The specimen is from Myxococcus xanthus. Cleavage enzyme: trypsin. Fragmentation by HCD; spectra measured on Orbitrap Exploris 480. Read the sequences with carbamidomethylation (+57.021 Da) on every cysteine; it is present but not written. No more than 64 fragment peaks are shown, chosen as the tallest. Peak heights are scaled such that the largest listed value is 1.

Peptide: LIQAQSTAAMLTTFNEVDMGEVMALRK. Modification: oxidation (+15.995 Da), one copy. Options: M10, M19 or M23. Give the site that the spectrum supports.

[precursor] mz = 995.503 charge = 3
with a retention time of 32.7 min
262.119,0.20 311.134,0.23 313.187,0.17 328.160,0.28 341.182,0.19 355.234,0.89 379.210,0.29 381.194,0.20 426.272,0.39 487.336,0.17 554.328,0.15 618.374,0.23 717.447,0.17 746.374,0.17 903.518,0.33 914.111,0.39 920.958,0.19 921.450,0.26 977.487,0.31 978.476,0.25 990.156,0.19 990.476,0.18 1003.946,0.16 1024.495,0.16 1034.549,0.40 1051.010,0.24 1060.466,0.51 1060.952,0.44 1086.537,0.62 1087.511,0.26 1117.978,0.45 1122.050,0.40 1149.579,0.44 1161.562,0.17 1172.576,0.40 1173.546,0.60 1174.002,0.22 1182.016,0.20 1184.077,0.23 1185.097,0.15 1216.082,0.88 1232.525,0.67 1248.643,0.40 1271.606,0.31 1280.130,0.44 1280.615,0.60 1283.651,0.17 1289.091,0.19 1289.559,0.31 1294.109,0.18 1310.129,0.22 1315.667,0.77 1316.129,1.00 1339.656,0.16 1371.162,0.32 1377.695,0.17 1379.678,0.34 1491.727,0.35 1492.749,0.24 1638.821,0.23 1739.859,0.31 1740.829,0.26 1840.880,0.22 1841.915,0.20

y9 at 1034.549, y10 at 1149.579 and y11 at 1248.643: consistent with M10, not with M19. Supporting ion data: y9 at 1034.549, y10 at 1149.579 and y11 at 1248.643. Fit: M10, not M23. The modification is located at M10, i.e. LIQAQSTAAM(+15.99)LTTFNEVDMGEVMALRK.

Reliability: 99%
Matched peaks: 355.234 b3 | 1216.082 y22²⁺ | 1086.537 y19²⁺ | 1280.130 y23²⁺ | 1149.579 y10 | 1248.643 y11 | 1034.549 y9 | 1172.576 y21²⁺ | 1122.050 y20²⁺ | 426.272 b4 | 1491.727 y13 | 1379.678 y25²⁺ | 903.518 y8 | 1371.162 y25-NH3²⁺ | 1271.606 y23-NH3²⁺ | 977.487 y17²⁺ | 1739.859 y15 | 328.160 int QAQ | 1492.749 parent²⁺ | 1051.010 y18²⁺ | 1638.821 y14 | 618.374 y5 | 1840.880 y16 | 262.119 int FN | 920.958 y16²⁺ | 1377.695 y12 | 746.374 y13²⁺ | 313.187 int IQA | 717.447 y6 | 487.336 y4 | 554.328 b5